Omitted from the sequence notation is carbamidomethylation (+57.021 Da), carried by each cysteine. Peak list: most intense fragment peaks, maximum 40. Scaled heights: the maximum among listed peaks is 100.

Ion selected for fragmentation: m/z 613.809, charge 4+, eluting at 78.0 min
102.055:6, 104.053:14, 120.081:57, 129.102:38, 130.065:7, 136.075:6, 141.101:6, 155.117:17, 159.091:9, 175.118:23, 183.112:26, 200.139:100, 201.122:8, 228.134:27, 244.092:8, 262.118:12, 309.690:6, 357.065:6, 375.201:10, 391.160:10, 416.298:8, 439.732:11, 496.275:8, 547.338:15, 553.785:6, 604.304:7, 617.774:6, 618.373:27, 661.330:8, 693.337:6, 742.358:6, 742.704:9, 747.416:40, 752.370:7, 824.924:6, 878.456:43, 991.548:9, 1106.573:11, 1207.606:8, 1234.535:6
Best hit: NLFN(deam)QWKQNATDIMEAMLKR
Match confidence: 55%
Alternative assignments: NLFNQ(deam)WKQNATDIMEAMLKR (30%); NLFNQWKQN(deam)ATDIMEAMLKR (5%)
Localization is not certain.
Fragment ions (top candidate):
102.06 → immonium E
104.05 → immonium M
120.08 → immonium F
159.09 → immonium W
175.12 → y1
200.14 → a2
228.13 → b2
244.09 → internal-N(deam)Q
309.69 → y5 2+
375.20 → b3
391.16 → internal-FN(deam)Q
416.30 → y3
439.73 → y7 2+
496.28 → y8 2+
547.34 → y4
553.79 → y9 2+
604.30 → y10 2+
618.37 → y5
693.34 → y17 3+
742.36 → y18 3+
747.42 → y6
752.37 → y13-NH3 2+
824.92 → y14 2+
878.46 → y7
991.55 → y8
1106.57 → y9
1207.61 → y10

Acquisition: Derived from Homo sapiens. Sample conditions: material: ejaculated spermatozoa. Protease for the digest: trypsin. Peptide fragmentation: HCD.